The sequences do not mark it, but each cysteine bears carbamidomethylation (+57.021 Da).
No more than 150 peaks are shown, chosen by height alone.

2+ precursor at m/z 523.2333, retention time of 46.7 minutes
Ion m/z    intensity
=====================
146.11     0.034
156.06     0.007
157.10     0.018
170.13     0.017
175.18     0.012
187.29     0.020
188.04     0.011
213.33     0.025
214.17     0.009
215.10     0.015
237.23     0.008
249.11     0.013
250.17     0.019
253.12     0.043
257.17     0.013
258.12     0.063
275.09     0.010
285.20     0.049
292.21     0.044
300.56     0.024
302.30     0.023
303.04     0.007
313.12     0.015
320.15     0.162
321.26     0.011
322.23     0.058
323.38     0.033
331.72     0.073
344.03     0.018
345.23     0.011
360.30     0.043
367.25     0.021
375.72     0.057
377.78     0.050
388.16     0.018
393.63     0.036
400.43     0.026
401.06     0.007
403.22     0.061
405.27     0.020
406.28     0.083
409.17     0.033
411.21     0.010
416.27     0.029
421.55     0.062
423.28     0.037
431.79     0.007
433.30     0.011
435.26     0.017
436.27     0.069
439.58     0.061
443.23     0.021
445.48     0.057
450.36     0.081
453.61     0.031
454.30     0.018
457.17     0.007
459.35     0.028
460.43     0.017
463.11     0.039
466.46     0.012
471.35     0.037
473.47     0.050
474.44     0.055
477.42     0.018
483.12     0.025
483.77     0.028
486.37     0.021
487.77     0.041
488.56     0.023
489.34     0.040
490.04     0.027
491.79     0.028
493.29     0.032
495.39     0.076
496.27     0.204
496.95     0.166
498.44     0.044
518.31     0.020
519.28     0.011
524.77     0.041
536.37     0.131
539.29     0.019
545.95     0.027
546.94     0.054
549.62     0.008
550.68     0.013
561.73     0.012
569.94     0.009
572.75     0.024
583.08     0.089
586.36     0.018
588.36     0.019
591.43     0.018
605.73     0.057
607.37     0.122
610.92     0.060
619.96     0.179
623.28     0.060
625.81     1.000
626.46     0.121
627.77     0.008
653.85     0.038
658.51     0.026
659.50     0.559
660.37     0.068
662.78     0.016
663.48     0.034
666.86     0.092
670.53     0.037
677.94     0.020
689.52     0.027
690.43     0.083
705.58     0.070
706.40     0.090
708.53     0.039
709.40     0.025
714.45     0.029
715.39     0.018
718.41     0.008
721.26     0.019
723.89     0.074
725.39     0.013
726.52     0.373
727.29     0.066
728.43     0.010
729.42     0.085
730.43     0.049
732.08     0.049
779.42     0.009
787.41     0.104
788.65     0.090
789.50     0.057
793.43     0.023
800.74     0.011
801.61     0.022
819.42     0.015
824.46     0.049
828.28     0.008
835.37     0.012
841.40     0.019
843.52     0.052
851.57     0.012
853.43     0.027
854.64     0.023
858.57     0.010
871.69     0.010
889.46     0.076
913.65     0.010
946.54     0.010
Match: [Formyl]-QYTDSTFR
Confidence: high
Modified residues: formylation on the N-terminus
Cleavages seen: 5 of 7
Protein: Ceruloplasmin (CP, P00450)
Residues: 786-793
Precursor neutral mass: 1044.452 Da
Residues the ladder does not order: T3-D4, F7-R8
What each peak is: 322.23: y2, 423.28: y3, 726.52: y6, 889.46: y7, 320.15: b2, 536.37: b4, 623.28: b5, 405.27: y3-H2O, 406.28: y3-NH3, 493.29: y4-NH3, 607.37: y5-H2O, 403.22: b3-H2O, 706.40: b6-H2O, 853.43: b7-H2O, 292.21: a2

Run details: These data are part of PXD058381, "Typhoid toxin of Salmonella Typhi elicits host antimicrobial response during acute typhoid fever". This sample is of Homo sapiens origin. Digestion: trypsin. Tandem mass spectra were obtained on LTQ Orbitrap Elite by means of CID fragmentation. The fragment scans are low resolution (about ±0.5 m/z).